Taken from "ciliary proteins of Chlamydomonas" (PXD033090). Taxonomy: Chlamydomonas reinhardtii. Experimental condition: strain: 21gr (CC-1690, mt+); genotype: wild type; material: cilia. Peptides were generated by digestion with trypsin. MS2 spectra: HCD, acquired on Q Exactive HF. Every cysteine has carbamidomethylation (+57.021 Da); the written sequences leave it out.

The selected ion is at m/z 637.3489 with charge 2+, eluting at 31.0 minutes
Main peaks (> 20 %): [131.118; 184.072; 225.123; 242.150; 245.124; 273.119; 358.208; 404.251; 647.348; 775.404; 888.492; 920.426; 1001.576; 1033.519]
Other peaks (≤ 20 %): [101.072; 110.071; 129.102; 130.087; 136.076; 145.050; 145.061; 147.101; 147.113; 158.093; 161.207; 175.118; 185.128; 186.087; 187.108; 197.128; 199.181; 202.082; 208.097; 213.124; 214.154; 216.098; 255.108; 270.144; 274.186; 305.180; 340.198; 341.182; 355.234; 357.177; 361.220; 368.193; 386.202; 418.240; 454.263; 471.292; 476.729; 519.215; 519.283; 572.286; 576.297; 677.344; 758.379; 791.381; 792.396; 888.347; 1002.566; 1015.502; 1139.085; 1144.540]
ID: GSGALLQQTGSVR
Estimated confidence: 0.99
Molecular formula: C52H92N18O19 | Theoretical neutral mass: 1272.6786 Da | Mass error: +3.6 ppm | Protein match: Flagellar associated protein (CHLRE_14g614850v5, A0A2K3CXH6) | Taxon: Chlamydomonas reinhardtii | Peptide ends: one end was not made by the enzyme | Order taken from the database: G1-S2
Ion assignments: 242.150 [int GAL], 775.404 [y7], 888.492 [y8], 647.348 [y6], 184.072 [b3-H2O], 1001.576 [y9], 273.119 [b4], 358.208 [a5], 245.124 [a4], 175.118 [y1], 519.283 [y5], 368.193 [b5-H2O], 355.234 [int LLQ], 386.202 [b5], 202.082 [b3], 418.240 [y4], 758.379 [y7-NH3], 145.061 [b2], 255.108 [b4-H2O], 158.093 [y1-NH3], 216.098 [int SGA], 361.220 [y3], 101.072 [imm(Q)], 274.186 [y2]